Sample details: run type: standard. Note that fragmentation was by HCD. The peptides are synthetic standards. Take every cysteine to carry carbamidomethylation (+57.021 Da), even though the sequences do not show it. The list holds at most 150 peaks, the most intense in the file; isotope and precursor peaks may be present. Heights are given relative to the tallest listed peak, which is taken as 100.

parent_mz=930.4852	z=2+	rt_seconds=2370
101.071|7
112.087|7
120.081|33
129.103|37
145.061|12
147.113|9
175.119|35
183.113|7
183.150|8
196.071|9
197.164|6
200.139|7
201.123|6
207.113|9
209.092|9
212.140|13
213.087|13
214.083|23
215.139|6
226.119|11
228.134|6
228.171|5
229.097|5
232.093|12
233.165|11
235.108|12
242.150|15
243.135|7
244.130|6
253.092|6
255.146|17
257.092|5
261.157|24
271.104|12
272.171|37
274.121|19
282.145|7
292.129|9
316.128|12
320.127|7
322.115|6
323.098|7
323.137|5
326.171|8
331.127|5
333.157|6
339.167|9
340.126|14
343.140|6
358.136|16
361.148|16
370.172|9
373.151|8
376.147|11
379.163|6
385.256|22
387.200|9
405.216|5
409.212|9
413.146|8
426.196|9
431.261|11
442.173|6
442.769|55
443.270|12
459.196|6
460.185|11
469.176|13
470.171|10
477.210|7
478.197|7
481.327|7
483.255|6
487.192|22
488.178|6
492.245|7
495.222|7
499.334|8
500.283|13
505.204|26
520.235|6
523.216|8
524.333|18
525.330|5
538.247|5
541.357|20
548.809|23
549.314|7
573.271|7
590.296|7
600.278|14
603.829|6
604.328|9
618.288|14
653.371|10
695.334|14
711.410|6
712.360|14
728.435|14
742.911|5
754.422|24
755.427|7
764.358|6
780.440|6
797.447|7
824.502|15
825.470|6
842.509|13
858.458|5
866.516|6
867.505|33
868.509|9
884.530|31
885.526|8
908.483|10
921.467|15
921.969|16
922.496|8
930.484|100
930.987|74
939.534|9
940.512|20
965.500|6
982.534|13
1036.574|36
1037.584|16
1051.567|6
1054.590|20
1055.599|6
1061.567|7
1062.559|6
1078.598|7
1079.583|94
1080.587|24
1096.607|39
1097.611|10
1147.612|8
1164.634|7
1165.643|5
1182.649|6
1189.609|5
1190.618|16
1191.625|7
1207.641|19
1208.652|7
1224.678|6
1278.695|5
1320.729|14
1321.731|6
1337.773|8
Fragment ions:
y1: 175.119
y2: 272.171
y3: 385.256
y4: 541.357
y7: 884.530
y8++: 500.283
y9: 1096.607
y9++: 548.809
y10: 1224.678
y12++: 742.911
y15++: 858.458
b2: 145.061
b3: 232.093
b5: 376.147
b6: 523.216
b8: 764.358
y2-NH3: 255.146
y4-NH3: 524.333
y5-NH3: 653.371
y6-NH3: 754.422
y7-H2O: 866.516
y7-NH3: 867.505
y8-NH3: 982.534
y9-H2O: 1078.598
y9-NH3: 1079.583
y10-NH3: 1207.641
y10-H2O++: 603.829
y10-NH3++: 604.328
y11-NH3: 1320.729
b3-H2O: 214.083
b4-H2O: 271.104
b5-H2O: 358.136
b6-H2O: 505.204
b7-H2O: 618.288
a6: 495.222
prec++: 930.484
int(SF-CO): 207.113
int(PD): 213.087
int(IT): 215.139
int(QP): 226.119
int(SF): 235.108
int(LQ): 242.150
int(GSF-H2O): 274.121
int(GSF): 292.129
int(PDI): 326.171
int(SGSF): 379.163
int(TER): 387.200
int(GSFL): 405.216
int(PDITER): 712.360
imm. Q: 101.071
imm. R-NH3: 112.087
imm. F: 120.081
y9++ isotope: 549.314
y6-NH3 isotope: 755.427
y7-NH3 isotope: 868.509
y7 isotope: 885.526
prec++ isotope: 930.987
y9-NH3 isotope: 1080.587
y9 isotope: 1097.611
y10-NH3 isotope: 1208.652
y11-NH3 isotope: 1321.731
Suggested sequence: GSSGSFLQPDITERLPR [very strong]
PTMs: none
Calculated monoisotopic mass: 1858.9537 Da
Cleavages seen: 12 of 16
Measured neutral mass: 1858.956 Da